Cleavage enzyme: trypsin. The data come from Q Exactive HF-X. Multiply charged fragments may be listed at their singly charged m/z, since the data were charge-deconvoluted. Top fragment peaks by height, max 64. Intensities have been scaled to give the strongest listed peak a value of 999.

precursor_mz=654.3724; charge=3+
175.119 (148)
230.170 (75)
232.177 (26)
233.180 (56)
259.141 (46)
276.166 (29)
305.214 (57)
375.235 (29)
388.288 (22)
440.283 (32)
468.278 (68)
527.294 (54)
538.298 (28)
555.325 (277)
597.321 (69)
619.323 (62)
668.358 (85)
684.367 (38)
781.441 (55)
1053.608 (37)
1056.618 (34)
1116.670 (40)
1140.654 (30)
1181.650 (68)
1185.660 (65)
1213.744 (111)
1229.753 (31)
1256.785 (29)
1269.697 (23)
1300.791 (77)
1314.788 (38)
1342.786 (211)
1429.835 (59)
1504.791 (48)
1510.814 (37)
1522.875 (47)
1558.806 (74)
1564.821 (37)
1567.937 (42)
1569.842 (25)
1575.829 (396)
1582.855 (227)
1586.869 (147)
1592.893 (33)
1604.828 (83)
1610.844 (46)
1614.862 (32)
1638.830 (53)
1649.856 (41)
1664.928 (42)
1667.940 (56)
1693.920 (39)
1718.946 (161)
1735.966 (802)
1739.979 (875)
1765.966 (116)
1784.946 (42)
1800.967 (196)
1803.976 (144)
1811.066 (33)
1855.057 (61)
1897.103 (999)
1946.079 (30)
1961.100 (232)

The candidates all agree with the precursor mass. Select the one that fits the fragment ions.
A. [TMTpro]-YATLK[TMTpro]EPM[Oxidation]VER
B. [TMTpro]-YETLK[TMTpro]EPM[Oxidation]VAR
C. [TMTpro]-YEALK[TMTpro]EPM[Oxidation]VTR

Selected: C, [TMTpro]-YEALK[TMTpro]EPM[Oxidation]VTR.

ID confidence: confident, 99%
Labelled peaks: 175.119 y1, 259.141 y2-NH3, 276.166 y2, 305.214 intact tag, 375.235 y3, 440.283 a1, 468.278 b1, 555.325 y5-CH4SO, 597.321 b2, 619.323 y5, 668.358 b3, 684.367 y6-CH4SO, 781.441 b4, 1116.670 y7-CH4SO, 1213.744 b5, 1229.753 y8-CH4SO, 1300.791 y9-CH4SO, 1314.788 a6, 1342.786 b6, 1429.835 y10-CH4SO, 1522.875 b8-CH4SO, 1569.842 b8-NH3, 1586.869 b8, 1667.940 b9-H2O, 1961.100 p